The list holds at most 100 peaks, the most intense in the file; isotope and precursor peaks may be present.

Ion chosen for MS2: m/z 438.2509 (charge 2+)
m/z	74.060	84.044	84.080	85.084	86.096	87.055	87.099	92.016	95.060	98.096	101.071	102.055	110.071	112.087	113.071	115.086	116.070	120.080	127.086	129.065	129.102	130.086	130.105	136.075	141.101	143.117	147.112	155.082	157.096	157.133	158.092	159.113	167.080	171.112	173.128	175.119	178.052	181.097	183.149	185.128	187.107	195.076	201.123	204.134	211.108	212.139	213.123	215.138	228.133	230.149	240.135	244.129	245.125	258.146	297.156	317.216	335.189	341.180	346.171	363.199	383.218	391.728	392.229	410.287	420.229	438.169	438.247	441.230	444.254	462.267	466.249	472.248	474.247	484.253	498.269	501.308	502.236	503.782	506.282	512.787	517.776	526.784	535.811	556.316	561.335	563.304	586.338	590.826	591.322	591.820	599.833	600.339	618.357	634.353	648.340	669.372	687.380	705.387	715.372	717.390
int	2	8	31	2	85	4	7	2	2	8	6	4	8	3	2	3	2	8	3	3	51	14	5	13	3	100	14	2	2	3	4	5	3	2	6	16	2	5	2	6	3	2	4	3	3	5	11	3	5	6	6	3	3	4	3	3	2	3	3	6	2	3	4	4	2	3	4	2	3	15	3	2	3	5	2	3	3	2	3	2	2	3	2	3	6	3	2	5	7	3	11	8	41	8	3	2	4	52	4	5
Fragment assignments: 74.06 = immonium T, 86.10 = immonium L/I, 87.10 = immonium L/I 13C, 112.09 = immonium R-NH3, 129.10 = internal GV-CO, 130.11 = internal GV-CO 13C, 143.12 = a1, 157.10 = internal GV, 158.09 = y1-NH3, 171.11 = b1, 173.13 = internal VT-CO, 175.12 = y1, 201.12 = internal VT, 230.15 = a2, 240.14 = b2-H2O, 244.13 = internal SGV, 245.13 = y2-NH3, 258.15 = b2, 297.16 = b3-H2O, 346.17 = y3-NH3, 363.20 = y3, 444.25 = y4-H2O, 462.27 = y4, 561.34 = y5, 618.36 = y6, 687.38 = y7-H2O, 705.39 = y7
Putative peptide: (cam)-LSGVVTSR - 0.85 / another sequence or form - 0.15
Mods: carbamidomethylation on the N-terminus; Formula: C36H66N12O13; Calculated monoisotopic mass: 874.4872 Da; Intensity explained: 57%; Backbone bonds with an ion: 6 of 7; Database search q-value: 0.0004; Protein: Ladinin-1 (Lad1, P57016); Observed mass: 874.487 Da

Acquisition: The origin of the sample is Mus musculus. Sample details: material: keratinocytes; genotype: Cre-inducible TurboID-MAP3K1 transgenic. Proteolytic enzyme: trypsin. Which instrument and fragmentation? Orbitrap Eclipse and HCD.